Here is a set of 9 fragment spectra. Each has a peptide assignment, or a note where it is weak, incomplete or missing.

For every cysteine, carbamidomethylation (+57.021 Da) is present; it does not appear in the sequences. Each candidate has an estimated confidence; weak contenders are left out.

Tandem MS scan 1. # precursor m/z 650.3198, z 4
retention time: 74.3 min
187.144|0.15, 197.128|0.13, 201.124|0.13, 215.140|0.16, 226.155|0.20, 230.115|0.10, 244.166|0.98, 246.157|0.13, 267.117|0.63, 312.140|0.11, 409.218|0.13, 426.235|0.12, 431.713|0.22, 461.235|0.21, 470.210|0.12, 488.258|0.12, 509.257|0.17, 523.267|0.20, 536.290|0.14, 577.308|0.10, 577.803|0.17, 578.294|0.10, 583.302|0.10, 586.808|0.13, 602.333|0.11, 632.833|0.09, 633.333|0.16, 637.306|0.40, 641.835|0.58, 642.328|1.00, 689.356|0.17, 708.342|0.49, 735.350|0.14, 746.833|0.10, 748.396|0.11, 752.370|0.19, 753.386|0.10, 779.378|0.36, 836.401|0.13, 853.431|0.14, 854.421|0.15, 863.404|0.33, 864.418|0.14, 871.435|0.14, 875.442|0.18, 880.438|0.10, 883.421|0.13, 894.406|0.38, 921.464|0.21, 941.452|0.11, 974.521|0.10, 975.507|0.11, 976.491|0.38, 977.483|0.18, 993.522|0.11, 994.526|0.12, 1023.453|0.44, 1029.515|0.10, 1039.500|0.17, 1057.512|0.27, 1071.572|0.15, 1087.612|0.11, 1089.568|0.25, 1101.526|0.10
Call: none found
Neutral mass: 2597.250 Da

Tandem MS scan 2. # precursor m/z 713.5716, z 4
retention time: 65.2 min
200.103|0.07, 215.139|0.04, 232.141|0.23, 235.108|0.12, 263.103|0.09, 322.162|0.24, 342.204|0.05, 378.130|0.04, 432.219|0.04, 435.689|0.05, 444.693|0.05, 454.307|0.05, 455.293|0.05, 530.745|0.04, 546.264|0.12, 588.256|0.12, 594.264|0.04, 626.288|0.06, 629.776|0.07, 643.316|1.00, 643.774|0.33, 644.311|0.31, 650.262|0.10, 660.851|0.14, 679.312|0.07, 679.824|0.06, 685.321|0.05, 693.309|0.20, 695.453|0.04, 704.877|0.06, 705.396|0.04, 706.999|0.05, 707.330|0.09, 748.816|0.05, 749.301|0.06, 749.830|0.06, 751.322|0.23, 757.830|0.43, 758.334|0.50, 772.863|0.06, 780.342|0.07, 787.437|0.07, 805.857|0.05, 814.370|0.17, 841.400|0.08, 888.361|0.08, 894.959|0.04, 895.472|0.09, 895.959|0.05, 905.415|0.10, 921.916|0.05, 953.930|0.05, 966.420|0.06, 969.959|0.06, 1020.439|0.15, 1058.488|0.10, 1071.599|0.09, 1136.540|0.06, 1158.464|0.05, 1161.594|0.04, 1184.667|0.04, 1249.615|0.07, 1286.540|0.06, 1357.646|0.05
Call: unassigned
Neutral mass: 2850.257 Da

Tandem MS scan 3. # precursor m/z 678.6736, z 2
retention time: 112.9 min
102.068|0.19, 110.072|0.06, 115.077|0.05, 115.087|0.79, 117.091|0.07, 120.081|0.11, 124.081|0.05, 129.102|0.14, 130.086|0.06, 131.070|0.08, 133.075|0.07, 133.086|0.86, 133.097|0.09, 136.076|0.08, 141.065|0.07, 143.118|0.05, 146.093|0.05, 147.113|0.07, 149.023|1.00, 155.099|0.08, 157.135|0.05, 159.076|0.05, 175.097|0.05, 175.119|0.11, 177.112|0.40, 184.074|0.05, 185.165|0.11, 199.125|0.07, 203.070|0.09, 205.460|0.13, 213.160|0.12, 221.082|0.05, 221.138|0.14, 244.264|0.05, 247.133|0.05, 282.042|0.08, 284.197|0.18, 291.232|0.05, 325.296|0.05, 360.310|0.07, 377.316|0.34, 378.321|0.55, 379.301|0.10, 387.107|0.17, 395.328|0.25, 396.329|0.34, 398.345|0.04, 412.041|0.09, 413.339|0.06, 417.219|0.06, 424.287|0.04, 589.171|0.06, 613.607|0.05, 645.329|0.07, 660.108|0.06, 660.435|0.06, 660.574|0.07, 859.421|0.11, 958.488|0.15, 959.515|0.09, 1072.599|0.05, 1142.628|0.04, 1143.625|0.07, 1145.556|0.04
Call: none found
Neutral mass: 1355.333 Da

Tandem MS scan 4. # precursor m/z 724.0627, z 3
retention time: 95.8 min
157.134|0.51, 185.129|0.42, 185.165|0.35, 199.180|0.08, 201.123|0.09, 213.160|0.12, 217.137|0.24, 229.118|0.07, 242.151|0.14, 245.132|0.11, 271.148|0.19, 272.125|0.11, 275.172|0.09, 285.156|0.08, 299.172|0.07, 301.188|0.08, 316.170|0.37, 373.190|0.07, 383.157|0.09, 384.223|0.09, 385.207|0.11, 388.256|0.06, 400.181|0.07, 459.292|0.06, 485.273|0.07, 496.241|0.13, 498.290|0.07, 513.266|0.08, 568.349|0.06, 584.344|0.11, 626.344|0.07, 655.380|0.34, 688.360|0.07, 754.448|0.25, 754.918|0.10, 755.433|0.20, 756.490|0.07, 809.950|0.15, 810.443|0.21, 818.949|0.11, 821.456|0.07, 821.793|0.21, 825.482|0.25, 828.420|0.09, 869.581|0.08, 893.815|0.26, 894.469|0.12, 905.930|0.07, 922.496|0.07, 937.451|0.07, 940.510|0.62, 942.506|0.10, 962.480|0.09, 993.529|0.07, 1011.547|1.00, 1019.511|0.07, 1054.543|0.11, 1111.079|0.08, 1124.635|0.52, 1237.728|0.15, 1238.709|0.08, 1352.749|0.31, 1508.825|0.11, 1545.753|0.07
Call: no peptide assigned
Neutral mass: 2169.166 Da

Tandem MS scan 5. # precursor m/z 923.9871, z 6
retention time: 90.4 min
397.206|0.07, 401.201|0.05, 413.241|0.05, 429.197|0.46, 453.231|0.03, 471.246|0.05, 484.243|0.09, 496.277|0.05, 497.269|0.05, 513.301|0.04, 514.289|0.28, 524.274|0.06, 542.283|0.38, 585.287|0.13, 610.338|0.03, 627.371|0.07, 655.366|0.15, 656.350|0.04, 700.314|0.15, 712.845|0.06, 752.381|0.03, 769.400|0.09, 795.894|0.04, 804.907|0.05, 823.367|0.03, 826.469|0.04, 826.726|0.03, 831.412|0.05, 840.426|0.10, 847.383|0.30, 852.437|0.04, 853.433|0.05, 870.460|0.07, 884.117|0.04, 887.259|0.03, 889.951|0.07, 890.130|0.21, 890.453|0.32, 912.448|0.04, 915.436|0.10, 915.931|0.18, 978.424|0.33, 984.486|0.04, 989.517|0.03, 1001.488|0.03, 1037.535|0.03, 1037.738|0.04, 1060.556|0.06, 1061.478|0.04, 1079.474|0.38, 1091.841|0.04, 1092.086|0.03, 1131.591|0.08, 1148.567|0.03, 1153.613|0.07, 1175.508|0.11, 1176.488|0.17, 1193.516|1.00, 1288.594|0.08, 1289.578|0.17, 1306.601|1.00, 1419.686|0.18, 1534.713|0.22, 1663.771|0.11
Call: no reliable match
Neutral mass: 5537.879 Da

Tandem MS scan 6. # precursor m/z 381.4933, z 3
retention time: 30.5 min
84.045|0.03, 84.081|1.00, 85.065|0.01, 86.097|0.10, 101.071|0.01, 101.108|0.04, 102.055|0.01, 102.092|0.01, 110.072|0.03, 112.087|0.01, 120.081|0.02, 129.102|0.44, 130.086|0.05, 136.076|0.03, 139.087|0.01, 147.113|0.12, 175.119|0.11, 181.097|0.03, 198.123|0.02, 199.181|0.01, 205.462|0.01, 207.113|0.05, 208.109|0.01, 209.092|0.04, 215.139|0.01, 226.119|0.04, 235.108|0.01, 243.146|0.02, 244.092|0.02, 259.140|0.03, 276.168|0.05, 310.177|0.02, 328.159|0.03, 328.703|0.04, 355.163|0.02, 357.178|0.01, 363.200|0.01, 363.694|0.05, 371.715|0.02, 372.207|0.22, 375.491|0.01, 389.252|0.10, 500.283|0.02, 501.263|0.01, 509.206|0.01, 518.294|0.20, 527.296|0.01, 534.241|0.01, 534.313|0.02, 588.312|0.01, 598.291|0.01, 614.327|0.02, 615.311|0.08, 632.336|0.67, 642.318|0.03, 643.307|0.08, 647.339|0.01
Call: no reliable match
Neutral mass: 1141.458 Da

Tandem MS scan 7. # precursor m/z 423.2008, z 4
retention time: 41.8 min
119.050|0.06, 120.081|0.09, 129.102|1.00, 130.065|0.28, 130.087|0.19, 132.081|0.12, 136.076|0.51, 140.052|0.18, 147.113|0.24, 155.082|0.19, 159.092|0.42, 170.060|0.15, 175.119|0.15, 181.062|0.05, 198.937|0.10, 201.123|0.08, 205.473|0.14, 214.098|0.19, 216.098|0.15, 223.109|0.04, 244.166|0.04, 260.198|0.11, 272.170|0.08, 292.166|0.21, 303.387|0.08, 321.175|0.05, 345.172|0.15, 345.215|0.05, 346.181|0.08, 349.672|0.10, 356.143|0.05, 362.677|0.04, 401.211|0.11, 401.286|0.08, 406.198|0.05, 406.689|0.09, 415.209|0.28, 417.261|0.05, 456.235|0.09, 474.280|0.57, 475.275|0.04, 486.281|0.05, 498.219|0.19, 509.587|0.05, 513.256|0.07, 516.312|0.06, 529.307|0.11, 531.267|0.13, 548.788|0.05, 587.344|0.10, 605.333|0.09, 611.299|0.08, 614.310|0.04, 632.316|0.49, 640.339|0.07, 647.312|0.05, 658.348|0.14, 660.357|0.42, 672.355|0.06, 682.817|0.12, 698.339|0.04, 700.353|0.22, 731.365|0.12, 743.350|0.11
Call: no reliable match
Neutral mass: 1688.774 Da

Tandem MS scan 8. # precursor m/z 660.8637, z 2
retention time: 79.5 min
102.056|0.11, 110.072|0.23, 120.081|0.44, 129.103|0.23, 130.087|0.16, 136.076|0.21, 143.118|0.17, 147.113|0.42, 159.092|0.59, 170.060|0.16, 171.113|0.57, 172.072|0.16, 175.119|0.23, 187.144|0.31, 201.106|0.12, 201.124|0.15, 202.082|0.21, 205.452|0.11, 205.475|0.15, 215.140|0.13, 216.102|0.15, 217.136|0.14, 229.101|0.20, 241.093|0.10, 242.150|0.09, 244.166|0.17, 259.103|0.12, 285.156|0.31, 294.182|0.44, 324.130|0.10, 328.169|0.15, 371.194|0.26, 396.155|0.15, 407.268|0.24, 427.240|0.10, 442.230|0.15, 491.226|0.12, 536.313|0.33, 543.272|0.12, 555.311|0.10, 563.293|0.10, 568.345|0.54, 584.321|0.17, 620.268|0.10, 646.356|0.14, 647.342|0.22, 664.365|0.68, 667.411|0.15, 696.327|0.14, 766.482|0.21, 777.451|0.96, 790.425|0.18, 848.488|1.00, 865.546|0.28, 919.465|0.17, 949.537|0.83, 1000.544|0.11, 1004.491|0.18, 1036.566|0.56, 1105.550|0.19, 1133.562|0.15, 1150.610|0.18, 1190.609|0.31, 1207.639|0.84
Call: GLELERSELFK (possible, 45%)
Neutral mass: 1319.713 Da
Matched peaks:
* 102.06 = immonium E
* 120.08 = immonium F
* 129.10 = y1-18
* 130.09 = y1-17
* 143.12 = a2
* 147.11 = y1
* 171.11 = b2
* 294.18 = y2
* 407.27 = y3
* 536.31 = y4
* 1150.61 = y9

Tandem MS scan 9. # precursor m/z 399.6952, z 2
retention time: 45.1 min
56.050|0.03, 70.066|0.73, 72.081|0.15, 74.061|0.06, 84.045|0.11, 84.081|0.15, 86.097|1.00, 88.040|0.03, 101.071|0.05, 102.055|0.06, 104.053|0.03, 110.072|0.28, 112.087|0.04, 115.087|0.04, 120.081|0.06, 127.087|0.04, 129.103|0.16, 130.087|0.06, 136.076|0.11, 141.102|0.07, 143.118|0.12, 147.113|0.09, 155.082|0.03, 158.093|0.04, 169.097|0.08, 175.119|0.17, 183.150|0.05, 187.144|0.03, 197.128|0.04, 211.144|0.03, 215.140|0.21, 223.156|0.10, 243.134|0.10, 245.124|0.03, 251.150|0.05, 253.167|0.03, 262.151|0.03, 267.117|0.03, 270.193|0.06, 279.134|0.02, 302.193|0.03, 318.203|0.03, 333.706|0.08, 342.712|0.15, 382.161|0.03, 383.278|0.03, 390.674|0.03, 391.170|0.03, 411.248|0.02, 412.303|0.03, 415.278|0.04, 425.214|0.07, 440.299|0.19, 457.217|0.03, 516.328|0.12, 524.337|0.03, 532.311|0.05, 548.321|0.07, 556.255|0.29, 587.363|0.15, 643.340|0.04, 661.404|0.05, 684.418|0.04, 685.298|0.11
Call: TGNTYSR (possible, 40%)
Neutral mass: 797.376 Da
Matched peaks:
* 74.06 = a1
* 112.09 = immonium R-17
* 136.08 = immonium Y
* 158.09 = y1-17
* 175.12 = y1
* 245.12 = a3
* 262.15 = y2
* 391.17 = p-17^2
* 425.21 = y3

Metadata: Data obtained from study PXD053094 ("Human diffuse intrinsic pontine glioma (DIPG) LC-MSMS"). Sampled organism(s): Homo sapiens. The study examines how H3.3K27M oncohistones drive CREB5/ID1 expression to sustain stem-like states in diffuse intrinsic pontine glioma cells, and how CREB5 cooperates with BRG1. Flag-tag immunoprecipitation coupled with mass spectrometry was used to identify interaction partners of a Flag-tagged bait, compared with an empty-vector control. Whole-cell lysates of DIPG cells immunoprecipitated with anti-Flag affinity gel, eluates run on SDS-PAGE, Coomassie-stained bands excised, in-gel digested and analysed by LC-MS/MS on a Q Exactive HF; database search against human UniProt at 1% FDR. Conditions of this sample: material: anti-Flag immunoprecipitate from whole-cell lysate; extract: Flag affinity pull-down, SDS-PAGE gel bands. The proteins had been digested by trypsin. Instrument and fragmentation method: Q Exactive HF, HCD.